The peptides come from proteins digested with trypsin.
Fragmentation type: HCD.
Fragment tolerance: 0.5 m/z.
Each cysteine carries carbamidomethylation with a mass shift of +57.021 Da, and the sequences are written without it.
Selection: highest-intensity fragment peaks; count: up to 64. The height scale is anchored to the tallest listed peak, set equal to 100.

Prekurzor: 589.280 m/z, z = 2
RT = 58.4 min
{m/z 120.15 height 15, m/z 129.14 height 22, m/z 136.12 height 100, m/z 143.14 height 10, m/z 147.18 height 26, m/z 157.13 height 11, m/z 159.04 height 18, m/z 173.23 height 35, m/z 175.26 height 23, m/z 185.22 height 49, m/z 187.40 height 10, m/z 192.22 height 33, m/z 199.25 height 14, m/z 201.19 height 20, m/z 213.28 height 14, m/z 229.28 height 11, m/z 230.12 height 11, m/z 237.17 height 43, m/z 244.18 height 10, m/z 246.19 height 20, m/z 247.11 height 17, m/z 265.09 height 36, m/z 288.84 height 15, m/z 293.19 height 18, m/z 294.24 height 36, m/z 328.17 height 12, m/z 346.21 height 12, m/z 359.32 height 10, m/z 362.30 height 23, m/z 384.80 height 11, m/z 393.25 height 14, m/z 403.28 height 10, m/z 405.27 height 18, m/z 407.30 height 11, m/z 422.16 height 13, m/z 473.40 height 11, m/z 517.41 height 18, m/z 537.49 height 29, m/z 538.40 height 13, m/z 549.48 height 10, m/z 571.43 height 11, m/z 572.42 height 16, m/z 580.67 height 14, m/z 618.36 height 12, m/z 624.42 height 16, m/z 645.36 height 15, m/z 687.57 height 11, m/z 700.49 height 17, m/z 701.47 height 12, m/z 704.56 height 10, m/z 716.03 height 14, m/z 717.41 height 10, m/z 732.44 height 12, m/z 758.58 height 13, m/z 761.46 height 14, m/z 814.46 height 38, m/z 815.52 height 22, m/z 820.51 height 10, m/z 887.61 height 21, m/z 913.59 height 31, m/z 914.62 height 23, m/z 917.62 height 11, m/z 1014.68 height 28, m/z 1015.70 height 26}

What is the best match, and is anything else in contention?
YTVNYNEFK (confidence 99%)

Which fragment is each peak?
a2 237.17, y6 814.46, b2 265.09, y2 294.24, y7 913.59, y4 537.49, y8 1014.68, y1 147.18, y7 13C 914.62, y6 13C 815.52, y1-H2O 129.14, y3-H2O 405.27, y5 700.49, b5-NH3 624.42, immonium F 120.15, precursor-H2O^2 580.67, y4 13C 538.40, b3-H2O 346.21

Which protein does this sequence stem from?
ATP-dependent zinc metalloprotease FtsH (ftsH, Q9RYM2), residues 60 to 68.

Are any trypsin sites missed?
It has none.

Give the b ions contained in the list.
b2.